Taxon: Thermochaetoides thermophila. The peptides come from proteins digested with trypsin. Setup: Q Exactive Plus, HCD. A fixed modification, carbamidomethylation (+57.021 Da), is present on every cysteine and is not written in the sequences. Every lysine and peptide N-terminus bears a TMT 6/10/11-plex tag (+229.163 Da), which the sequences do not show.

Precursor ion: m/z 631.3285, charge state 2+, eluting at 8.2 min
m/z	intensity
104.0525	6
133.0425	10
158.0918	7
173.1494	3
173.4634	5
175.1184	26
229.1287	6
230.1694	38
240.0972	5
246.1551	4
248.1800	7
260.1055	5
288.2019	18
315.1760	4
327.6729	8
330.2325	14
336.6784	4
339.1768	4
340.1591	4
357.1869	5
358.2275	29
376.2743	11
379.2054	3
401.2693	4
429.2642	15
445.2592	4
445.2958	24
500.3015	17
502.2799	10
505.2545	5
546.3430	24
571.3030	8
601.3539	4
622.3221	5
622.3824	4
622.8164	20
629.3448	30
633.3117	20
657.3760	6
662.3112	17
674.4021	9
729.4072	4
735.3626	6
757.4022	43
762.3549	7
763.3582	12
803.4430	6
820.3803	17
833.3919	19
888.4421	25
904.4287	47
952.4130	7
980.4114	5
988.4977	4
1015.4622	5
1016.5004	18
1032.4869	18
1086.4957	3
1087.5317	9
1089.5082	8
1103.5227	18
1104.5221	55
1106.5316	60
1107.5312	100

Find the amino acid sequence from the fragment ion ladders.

Precursor at m/z 631.3285 and 2+, hence neutral mass 1260.642 Da.

y-ion ladder, read starting at the C-terminus, from H2O plus a proton (19.018):
y1 175.1184: +156.1006 = R
y2 246.1551: +71.0367 = A
y4 505.2545: +259.0994 = maybe C(+57.02) + V, or M + Q; order not shown
y5 633.3117: +128.0572 = Q
y6 762.3549: +129.0432 = E
y7 833.3919: +71.0370 = A
y8 904.4287: +71.0368 = A
From the end of the y ladder to the whole peptide (MH+): 357.22 = Q with the terminal +229.16

The b series goes from the N-terminus, and its starting value is a proton (1.007):
b1 358.2275: +357.2202 = Q with the terminal +229.16
b2 429.2642: +71.0367 = A
b3 500.3015: +71.0373 = A
b4 629.3448: +129.0433 = E
b5 757.4022: +128.0574 = Q
b6 888.4421: +131.0399 = M
b7 1016.5004: +128.0583 = Q
b8 1087.5317: +71.0313 = A
(MH+ - H2O) less the final b ion: 156.11 = R

So the match is QAAEQMQAR, and its mass works out to 1260.645 Da.

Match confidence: confident, 99%
Labelled peaks:
104.0525	immonium M
158.0918	y1-NH3
175.1184	y1
229.1287	y2-NH3
230.1694	tag ion
246.1551	y2
260.1055	internal QM
330.2325	a1
357.1869	y3-NH3
358.2275	b1
401.2693	a2
429.2642	b2
500.3015	b3
505.2545	y4
622.3221	precursor-H2O++
622.8164	precursor-NH3++
629.3448	b4
633.3117	y5
729.4072	a5
757.4022	b5
762.3549	y6
833.3919	y7
888.4421	b6
904.4287	y8
1016.5004	b7
1087.5317	b8